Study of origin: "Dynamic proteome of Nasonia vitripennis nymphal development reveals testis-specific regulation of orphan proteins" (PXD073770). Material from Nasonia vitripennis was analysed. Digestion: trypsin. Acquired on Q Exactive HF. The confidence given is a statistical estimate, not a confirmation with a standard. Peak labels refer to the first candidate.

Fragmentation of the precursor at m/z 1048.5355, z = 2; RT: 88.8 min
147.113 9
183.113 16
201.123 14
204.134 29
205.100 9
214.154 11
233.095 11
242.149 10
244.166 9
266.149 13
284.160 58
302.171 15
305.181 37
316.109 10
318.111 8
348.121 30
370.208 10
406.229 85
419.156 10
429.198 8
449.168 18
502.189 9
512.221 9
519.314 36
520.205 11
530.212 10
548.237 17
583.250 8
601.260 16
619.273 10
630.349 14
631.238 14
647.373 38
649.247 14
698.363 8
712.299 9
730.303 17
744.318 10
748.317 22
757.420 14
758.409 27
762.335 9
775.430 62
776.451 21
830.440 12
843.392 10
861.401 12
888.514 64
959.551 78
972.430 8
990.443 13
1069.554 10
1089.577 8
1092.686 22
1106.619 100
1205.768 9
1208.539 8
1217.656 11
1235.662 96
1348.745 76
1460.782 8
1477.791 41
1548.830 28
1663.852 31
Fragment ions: 147.11 is y1 | 183.11 is b2-H2O | 201.12 is b2 | 204.13 is y2 | 205.10 is int TM-CO | 214.15 is int IQ-CO | 233.10 is int TM | 242.15 is int IQ | 284.16 is b3-H2O | 302.17 is b3 | 305.18 is y3 | 318.11 is int MDA | 348.12 is int TMD | 370.21 is int IQQ | 406.23 is y4 | 419.16 is int TMDA | 429.20 is int DAEL | 449.17 is int TTMD | 519.31 is y5 | 548.24 is b5 | 601.26 is b6-H2O | 619.27 is b6 | 630.35 is y6-NH3 | 647.37 is y6 | 730.30 is b7-H2O | 748.32 is b7 | 757.42 is y7-H2O | 758.41 is y7-NH3 | 775.43 is y7 | 843.39 is b8-H2O | 861.40 is b8 | 888.51 is y8 | 959.55 is y9 | 972.43 is b9-H2O | 990.44 is b9 | 1106.62 is y10 | 1208.54 is b11 | 1217.66 is y11-H2O | 1235.66 is y11 | 1348.75 is y12 | 1477.79 is y13 | 1548.83 is y14 | 1663.85 is y15
Candidate sequences: {"VTTMDAELEFAIQQITTGK": "99%"}
Elemental formula: C91H150N22O32S
Calculated mass: 2095.0507 Da
Precursor error: +2.7 ppm
Backbone bonds with an ion: 17 of 18
Residues whose order the peaks leave open: V1-T2